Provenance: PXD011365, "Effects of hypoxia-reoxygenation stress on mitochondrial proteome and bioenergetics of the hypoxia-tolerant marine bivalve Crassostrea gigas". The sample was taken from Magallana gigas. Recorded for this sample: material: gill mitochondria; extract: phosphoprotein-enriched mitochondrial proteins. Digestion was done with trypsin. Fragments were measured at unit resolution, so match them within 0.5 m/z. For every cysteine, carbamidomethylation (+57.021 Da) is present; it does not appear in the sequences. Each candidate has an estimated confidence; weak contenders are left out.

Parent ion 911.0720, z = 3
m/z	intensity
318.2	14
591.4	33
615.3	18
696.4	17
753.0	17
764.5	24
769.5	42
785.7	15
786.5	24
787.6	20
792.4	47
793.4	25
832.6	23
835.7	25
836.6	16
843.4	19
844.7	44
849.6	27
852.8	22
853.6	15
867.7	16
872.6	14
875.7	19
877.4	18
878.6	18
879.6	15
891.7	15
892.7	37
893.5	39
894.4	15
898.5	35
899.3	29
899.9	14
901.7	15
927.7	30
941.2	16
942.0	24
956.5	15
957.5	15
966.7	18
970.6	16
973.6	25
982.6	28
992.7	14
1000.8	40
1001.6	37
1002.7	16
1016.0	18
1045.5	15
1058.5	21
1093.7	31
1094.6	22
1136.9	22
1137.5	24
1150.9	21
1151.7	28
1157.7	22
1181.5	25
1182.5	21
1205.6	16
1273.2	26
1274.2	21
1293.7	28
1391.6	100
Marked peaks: no ion series assigned
Candidates: unidentified